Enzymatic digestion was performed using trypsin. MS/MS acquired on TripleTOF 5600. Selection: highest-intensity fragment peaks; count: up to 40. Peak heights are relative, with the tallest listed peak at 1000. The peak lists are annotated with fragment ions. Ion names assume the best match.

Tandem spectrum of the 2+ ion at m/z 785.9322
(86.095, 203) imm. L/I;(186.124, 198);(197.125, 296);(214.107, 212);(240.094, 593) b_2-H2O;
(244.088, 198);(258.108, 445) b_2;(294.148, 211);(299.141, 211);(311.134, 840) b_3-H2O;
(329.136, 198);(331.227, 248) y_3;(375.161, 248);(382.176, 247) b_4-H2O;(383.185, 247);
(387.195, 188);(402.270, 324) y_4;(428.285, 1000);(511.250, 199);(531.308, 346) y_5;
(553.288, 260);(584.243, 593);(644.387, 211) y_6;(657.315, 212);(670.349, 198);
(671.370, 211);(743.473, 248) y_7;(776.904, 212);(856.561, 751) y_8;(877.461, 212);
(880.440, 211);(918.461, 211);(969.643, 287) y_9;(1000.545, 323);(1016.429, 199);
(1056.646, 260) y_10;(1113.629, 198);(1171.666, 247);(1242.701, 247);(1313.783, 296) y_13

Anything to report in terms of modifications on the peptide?
No reportable modification.

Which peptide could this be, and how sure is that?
{"EQAADSILVLEAALK": "99%"}

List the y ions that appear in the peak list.
y3, y4, y5, y6, y7, y8, y9, y10 and y13.